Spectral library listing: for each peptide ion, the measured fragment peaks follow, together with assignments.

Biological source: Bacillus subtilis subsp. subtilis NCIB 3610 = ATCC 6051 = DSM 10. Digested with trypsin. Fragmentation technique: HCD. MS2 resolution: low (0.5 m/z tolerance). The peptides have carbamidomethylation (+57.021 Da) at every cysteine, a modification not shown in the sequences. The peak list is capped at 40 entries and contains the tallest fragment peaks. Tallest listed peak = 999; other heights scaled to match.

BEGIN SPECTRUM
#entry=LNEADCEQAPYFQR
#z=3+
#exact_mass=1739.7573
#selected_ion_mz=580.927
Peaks
215.11, 682
216.12, 193
228.17, 130 "b2+"
233.07, 118
240.23, 82
243.16, 692
244.12, 284
246.16, 99
259.09, 90
298.15, 78
316.15, 80
355.85, 396 "y5++"
357.18, 152 "b3+"
358.23, 78
372.13, 295
373.15, 183
418.12, 87
428.14, 79 "b4+"
450.17, 198 "y3+"
453.21, 373
515.21, 80 "a5+"
543.10, 135 "b5+"
561.15, 107
562.20, 124
564.11, 81
572.00, 110
613.27, 263 "y4+"
633.17, 92
689.32, 382
690.31, 561
710.21, 999 "y5+"
711.27, 427 "y5+ M+1"
781.29, 189 "y6+"
788.33, 125
789.34, 303
900.40, 88
917.33, 142
918.43, 535
919.52, 118
1047.50, 121
END SPECTRUM
Match probability: 99%